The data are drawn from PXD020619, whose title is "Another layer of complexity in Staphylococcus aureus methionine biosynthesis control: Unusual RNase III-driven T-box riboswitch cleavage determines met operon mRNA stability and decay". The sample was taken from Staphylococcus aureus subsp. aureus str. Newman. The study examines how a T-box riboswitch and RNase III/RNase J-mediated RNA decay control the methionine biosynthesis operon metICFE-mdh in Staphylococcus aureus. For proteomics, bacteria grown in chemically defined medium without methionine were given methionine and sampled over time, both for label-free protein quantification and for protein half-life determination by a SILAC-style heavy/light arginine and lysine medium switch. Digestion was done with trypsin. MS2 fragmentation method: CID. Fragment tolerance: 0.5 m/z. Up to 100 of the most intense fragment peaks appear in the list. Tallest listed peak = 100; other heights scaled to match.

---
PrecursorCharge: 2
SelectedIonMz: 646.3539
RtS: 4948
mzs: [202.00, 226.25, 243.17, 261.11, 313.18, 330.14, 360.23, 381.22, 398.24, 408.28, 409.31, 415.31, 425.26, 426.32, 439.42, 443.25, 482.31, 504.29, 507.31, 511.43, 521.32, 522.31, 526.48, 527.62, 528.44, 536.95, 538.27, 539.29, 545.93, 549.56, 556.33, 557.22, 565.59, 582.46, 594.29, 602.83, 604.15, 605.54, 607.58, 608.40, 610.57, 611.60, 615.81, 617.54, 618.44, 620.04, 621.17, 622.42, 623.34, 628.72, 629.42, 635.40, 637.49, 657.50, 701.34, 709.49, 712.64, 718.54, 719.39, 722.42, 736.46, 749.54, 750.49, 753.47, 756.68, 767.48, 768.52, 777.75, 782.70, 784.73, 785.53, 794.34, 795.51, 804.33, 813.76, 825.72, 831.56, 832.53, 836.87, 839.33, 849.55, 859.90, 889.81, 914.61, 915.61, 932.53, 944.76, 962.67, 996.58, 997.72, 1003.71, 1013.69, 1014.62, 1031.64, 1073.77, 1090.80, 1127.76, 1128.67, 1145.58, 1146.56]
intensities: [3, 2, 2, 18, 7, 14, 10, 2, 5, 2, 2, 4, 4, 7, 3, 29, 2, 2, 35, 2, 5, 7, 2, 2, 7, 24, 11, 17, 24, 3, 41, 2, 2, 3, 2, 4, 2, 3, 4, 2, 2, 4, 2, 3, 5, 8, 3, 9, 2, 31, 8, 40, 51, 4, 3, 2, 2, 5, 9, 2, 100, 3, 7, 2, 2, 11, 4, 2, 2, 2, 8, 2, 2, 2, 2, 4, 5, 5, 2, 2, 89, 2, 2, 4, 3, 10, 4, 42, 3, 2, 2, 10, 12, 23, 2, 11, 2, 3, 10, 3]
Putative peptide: SNQLLTQFVNK
Confidence: near certain
Elemental formula: C57H94N16O18 | Calculated mass: 1290.6932 Da | Mass error: +0.0 ppm | Bonds covered: 10 of 10 | Protein's organism: Staphylococcus aureus
Peaks accounted for: 261.11 y2, 313.18 b3-NH3, 330.14 b3, 360.23 y3, 415.31 a4, 426.32 b4-NH3, 443.25 b4, 507.31 y4, 536.95 y9-H2O++, 538.27 b5-H2O, 539.29 b5-NH3, 545.93 y9++, 556.33 b5, 557.22 b5 iso1, 602.83 y10++, 618.44 y5-NH3, 629.42 a6, 635.40 y5, 637.49 parent-H2O++, 657.50 b6, 719.39 y6-NH3, 736.46 y6, 767.48 b7-H2O, 785.53 b7, 831.56 y7-H2O, 832.53 y7-NH3, 849.55 y7, 932.53 b8, 962.67 y8, 1013.69 b9-H2O, 1014.62 b9-NH3, 1031.64 b9, 1090.80 y9, 1128.67 b10-NH3, 1145.58 b10, 1146.56 b10 iso1